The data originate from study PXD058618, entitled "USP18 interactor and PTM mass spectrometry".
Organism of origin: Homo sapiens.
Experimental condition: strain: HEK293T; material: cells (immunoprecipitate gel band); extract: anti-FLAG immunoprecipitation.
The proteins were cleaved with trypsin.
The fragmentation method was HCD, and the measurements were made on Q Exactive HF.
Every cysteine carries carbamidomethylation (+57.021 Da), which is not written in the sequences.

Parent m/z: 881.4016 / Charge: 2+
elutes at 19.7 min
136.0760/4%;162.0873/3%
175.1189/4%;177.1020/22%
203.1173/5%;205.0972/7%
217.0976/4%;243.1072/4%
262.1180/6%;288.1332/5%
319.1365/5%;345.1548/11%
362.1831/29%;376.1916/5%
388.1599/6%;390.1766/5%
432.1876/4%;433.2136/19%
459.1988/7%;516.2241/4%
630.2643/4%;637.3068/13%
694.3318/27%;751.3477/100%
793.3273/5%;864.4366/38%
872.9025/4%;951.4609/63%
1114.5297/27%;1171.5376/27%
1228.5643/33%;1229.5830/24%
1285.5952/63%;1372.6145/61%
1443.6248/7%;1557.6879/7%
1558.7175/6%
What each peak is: nothing assigned
Interpretation: not identified